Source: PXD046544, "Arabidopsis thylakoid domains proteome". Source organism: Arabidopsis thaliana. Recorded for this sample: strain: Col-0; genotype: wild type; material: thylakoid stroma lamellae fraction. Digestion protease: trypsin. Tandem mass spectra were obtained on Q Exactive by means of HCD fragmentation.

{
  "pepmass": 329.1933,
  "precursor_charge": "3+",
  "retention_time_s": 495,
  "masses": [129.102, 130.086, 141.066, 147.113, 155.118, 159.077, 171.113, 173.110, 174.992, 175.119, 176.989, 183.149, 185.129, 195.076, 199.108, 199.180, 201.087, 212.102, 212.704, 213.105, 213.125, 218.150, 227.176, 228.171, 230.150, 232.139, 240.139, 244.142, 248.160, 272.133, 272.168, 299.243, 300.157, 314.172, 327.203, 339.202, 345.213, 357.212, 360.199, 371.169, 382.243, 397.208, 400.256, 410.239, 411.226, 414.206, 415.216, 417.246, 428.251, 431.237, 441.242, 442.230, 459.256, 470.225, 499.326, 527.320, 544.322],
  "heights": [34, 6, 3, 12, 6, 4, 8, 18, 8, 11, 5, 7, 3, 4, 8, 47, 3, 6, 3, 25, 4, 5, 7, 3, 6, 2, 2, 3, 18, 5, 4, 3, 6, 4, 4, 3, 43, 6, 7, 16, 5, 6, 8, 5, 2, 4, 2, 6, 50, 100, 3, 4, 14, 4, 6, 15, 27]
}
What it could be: {"KVEAVNPTK": 0.99}
Modified residues: none
Chemical formula: C43H76N12O14
Monoisotopic mass: 984.5604 Da
Error: -2.4 ppm
Matched intensity: 42%
Bonds covered: 7 of 8
Ion assignments: y1-H2O 129.102 | y1-NH3 130.086 | y1 147.113 | y3²⁺ 173.110 | b2 228.171 | y2-H2O 230.150 | y2 248.160 | VEA internal 300.157 | y3-H2O 327.203 | b3-H2O 339.202 | y3 345.213 | b3 357.212 | a4 400.256 | b4-H2O 410.239 | b4-NH3 411.226 | b4 428.251 | y4-H2O 441.242 | y4-NH3 442.230 | y4 459.256 | a5 499.326 | b5 527.320